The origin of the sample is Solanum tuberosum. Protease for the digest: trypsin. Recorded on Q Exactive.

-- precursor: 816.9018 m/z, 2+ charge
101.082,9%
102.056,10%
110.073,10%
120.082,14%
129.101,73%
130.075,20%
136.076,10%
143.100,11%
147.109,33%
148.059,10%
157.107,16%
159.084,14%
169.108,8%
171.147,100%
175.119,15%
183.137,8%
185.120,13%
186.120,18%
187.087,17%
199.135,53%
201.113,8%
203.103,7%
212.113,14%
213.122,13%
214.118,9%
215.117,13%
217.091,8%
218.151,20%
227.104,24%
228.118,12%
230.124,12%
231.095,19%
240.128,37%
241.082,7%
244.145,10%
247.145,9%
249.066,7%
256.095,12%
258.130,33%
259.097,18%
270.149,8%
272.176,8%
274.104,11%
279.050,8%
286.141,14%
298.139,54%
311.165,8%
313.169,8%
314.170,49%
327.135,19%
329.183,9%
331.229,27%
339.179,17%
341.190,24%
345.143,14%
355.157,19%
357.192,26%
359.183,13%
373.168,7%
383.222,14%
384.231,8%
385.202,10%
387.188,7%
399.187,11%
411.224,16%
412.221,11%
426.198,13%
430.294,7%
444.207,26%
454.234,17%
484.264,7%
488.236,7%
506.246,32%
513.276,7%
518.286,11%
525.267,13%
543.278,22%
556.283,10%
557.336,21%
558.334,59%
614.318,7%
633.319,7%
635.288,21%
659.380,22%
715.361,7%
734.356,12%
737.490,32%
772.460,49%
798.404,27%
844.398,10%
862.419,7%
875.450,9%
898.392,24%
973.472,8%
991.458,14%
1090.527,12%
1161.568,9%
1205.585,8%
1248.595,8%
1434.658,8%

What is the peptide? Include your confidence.
VVDASAVEQVEKTEE
ID confidence: 99%
Close rivals: none found

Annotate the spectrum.
  102.056 immonium E
  148.059 y1
  171.147 a2
  274.104 int(DAS)
  286.141 int(VDA)
  314.170 b3
  329.183 int(ASAV)
  345.143 int(DASA)
  387.188 int(SAVE)
  454.234 b5-H2O
  488.236 y4-H2O
  506.246 y4
  525.267 b6-H2O
  543.278 b6
  635.288 y5
  734.356 y6
  844.398 y7-H2O
  862.419 y7
  991.458 y8
  1090.527 y9
  1161.568 y10
  1248.595 y11
  1434.658 y13

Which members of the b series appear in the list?
b3 and b6.

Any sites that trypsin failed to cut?
The count is 1, after K12.

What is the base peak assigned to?
The peak at m/z 171.147 comes from a2, that is, the first 2 residues (VV), charge 1+, minus CO.

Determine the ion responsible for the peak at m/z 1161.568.
The peak at m/z 1161.568 belongs to y10, i.e. the last 10 residues (AVEQVEKTEE), charge 1+.